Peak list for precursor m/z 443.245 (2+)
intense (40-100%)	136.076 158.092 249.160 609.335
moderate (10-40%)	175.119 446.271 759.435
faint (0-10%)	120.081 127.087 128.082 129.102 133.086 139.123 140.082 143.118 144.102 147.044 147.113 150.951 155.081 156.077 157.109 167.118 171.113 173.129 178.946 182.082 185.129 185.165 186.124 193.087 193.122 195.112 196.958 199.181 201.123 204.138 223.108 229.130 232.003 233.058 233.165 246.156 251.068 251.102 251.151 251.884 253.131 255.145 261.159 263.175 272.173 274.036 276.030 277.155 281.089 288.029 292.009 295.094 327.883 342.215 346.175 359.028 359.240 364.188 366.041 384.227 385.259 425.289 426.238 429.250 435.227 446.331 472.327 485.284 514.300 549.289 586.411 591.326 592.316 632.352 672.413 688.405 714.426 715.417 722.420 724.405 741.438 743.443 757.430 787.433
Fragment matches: 175.12 (y1 +R); 246.16 (y2 +A); 359.24 (y3 +I); 446.27 (y4 +S); 609.34 (y5 +Y); 722.42 (y6 +I); 277.16 (b2 +YI); 157.11 (y1-H2O); 158.09 (y1-NH3); 229.13 (y2-NH3); 342.22 (y3-NH3); 429.25 (y4-NH3); 591.33 (y5-H2O); 249.16 (a2); 173.13 (int SI-CO); 185.13 (int IA); 201.12 (int SI); 223.11 (int YS-CO); 251.10 (int YS); 346.18 (int IYS-H2O); 364.19 (int IYS); 435.23 (int YSIA); 136.08 (Y immonium)
Possible identities:
1. YIYSIAR | high
PTMs: none
Share of listed intensity explained: 69%
Cleavages seen: 6 of 6
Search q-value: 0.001
Taxon: Salpingoeca rosetta

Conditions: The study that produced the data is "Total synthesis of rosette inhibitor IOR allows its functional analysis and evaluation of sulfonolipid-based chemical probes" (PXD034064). Proteins were proteolysed with trypsin.